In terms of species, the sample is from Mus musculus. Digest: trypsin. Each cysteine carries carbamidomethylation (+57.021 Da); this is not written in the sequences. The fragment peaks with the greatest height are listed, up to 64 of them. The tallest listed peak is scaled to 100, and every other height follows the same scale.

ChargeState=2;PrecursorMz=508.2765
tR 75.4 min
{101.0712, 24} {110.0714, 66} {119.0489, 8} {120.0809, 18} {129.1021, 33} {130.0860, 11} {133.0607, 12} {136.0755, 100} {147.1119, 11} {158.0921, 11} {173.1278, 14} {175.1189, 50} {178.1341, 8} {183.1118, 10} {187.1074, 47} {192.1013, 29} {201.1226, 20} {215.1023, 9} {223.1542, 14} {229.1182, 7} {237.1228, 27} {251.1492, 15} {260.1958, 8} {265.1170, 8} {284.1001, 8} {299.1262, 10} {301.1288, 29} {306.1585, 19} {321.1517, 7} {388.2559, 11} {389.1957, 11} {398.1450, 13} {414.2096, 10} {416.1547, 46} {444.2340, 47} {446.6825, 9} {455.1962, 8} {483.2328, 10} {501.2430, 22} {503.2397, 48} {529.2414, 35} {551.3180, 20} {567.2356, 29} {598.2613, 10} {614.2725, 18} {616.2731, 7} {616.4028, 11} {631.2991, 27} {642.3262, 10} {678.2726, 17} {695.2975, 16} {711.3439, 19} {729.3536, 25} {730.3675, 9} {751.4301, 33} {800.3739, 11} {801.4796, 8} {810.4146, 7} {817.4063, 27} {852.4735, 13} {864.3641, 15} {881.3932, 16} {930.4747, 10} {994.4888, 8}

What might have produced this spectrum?
YTSIYGALK
P(correct): 0.99

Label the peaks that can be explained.
147.1119 [y1 +K], 260.1958 [y2 +L], 388.2559 [y4 +GA], 551.3180 [y5 +Y], 751.4301 [y7 +SI], 852.4735 [y8 +T], 265.1170 [b2 +YT], 129.1021 [y1-H2O], 130.0860 [y1-NH3], 237.1228 [a2], 136.0755 [Imm-Y]
Probable second peptide in the scan: LDYHISVQNM[+15.9949]MR/3 at m/z 508.24, with 175.1189 [y1], 229.1182 [b2], 306.1585 [y2], 529.2414 [b4], 567.2356 [y4], 642.3262 [b5], 695.2975 [y5], 729.3536 [b6], 881.3932 [y7]